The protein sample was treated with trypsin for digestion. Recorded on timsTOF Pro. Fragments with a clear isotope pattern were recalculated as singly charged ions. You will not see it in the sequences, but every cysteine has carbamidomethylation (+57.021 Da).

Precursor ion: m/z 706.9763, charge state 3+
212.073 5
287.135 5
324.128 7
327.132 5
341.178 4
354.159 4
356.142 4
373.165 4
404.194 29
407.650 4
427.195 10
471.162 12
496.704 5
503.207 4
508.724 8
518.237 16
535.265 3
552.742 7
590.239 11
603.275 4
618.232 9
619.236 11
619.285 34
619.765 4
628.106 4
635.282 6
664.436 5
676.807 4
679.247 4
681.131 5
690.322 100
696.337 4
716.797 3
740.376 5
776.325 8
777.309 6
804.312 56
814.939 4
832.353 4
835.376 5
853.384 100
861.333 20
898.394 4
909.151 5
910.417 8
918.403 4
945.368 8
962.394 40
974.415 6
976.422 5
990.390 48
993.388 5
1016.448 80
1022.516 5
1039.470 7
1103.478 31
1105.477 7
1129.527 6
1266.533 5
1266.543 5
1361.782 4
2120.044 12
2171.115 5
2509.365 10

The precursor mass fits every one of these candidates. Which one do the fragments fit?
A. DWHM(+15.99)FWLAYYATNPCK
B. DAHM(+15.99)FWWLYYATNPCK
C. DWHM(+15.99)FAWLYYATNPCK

Final answer: B, DAHM(+15.99)FWWLYYATNPCK. The number of matched b and y ions is 10 for A, 17 for B and 13 for C.

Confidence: almost certain
Peaks accounted for: 287.135 is internal ATN, 324.128 is b3, 327.132 is internal YY, 373.165 is internal WW, 404.194 is y3, 427.195 is y7^2, 471.162 is b4, 503.207 is internal AHM(+15.99)F, 508.724 is y8^2, 518.237 is y4, 590.239 is a5, 618.232 is b5, 619.285 is y5, 690.322 is y6, 804.312 is b6, 835.376 is y7-H2O, 853.384 is y7, 898.394 is y13^2, 962.394 is a7, 990.390 is b7, 1016.448 is y8, 1039.470 is b8-CH4SO, 1103.478 is b8, 1129.527 is y9, 1266.543 is b9